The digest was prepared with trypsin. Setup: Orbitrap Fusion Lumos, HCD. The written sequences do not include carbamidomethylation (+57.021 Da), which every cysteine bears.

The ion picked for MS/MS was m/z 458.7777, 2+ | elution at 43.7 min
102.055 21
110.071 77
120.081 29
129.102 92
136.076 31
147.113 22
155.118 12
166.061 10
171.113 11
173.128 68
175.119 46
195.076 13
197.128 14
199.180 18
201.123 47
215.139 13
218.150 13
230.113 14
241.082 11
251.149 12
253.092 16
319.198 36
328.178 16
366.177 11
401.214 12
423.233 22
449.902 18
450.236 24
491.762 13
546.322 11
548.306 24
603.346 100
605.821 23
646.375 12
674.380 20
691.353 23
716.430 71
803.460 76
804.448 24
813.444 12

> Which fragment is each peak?
y1 +K 147.113
y2 +A 218.150
y3 +T 319.198
y5 +NI 546.322
y6 +G 603.346
y7 +I 716.430
y8 +S 803.460
b2 +LS 201.123
y1-H2O 129.102
a2 173.128

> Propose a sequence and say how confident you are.
  LSIGNITAK - 0.99

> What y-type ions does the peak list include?
y1, y2, y3, y5, y6, y7 and y8.